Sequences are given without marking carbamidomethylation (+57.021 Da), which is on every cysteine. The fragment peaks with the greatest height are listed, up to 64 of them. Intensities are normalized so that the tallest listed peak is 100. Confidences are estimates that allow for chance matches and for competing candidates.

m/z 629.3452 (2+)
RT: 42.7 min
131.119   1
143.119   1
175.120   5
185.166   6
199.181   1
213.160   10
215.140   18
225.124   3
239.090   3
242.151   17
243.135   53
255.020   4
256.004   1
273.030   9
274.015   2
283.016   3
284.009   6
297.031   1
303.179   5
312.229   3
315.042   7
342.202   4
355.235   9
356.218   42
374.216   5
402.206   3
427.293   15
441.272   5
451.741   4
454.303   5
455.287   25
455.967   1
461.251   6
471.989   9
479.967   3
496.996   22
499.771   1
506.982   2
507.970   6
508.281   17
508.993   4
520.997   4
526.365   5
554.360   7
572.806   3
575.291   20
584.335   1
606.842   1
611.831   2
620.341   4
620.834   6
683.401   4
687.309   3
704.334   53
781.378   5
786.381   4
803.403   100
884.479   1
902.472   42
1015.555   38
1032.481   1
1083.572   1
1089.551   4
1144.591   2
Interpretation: LQ(+0.98)LVVENSAQR
Match confidence: 99%
Competing matches: none found
Modified residues: deamidation on Q2; Molecular formula: C53H92N16O19; Monoisotopic mass: 1256.6725 Da; Mass error: +2.7 ppm; Intensity explained: 79%; Protein match: Coiled-coil domain-containing protein 22 (CCDC22, O60826); Protein positions: 403-413; Observed mass: 1256.676 Da; Residues whose order the peaks leave open: none
Interpreted peaks: 175.120 [y1], 303.179 [y2], 374.216 [y3], 461.251 [y4], 575.291 [y5], 704.334 [y6], 803.403 [y7], 402.206 [y7(2+)], 902.472 [y8], 451.741 [y8(2+)], 1015.555 [y9], 508.281 [y9(2+)], 1144.591 [y10], 572.806 [y10(2+)], 243.135 [b2], 356.218 [b3], 455.287 [b4], 554.360 [b5], 683.401 [b6], 884.479 [b8], 1083.572 [b10], 687.309 [y6-NH3], 786.381 [y7-NH3], 499.771 [y9-NH3(2+)], 225.124 [b2-H2O], 215.140 [a2], 427.293 [a4], 526.365 [a5], 620.341 [p-H2O(2+)], 620.834 [p-NH3(2+)], 185.166 [int. LV-CO], 213.160 [int. LV], 312.229 [int. LVV], 342.202 [int. Q(+0.98)LV], 441.272 [int. Q(+0.98)LVV]

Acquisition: The sample was obtained from Homo sapiens. For digestion, trypsin was used. Ions fragmented via HCD.